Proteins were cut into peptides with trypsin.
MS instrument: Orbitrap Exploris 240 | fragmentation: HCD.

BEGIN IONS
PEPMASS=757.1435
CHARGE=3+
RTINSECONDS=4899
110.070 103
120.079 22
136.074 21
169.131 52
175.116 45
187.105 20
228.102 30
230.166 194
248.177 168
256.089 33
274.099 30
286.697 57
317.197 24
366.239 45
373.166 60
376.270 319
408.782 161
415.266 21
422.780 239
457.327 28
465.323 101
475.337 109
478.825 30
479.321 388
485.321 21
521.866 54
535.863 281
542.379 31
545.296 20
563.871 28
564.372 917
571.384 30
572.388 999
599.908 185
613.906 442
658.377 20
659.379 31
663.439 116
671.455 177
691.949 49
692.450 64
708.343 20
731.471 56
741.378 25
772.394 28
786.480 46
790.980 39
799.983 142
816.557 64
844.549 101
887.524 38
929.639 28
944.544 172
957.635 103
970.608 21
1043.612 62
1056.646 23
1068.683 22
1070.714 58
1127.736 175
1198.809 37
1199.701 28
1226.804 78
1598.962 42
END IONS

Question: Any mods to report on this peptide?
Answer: Yes. Modification list: a TMT 6/10/11-plex tag on the N-terminus, a TMT 6/10/11-plex tag on K2 and a TMT 6/10/11-plex tag on K16.

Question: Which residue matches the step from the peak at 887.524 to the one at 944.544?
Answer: The residue mass of glycine (G) is 57.021, which matches the gap of 57.020.

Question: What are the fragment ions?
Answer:
376.27: y1 +K[TMT6plex]
475.34: y2 +V
572.39: y3 +P
286.70: y3++
671.46: y4 +V
786.48: y5 +D
887.52: y6 +T
944.54: y7 +G
1043.61: y8 +V
1199.70: y10 +GV
317.20: b1 +[TMT6plex]-S
731.47: b3 +K[TMT6plex]G
366.24: b3++
844.55: b4 +I
422.78: b4++
957.64: b5 +L
479.32: b5++
1070.71: b6 +L
535.86: b6++
1127.74: b7 +G
564.37: b7++
1226.80: b8 +V
613.91: b8++
663.44: b9++ +V
691.95: b10++ +G
1598.96: b12 +TD
799.98: b12++
457.33: y2-H2O
790.98: b12-H2O++
816.56: a4
929.64: a5
1198.81: a8
256.09: internal-GTD-H2O
274.10: internal-GTD
373.17: internal-VGTD
230.17: cleaved tag
692.45: b10++ isotope

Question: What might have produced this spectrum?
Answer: [TMT6plex]-SK[TMT6plex]GILLGVVGTDVPVK[TMT6plex]
Match confidence: 99%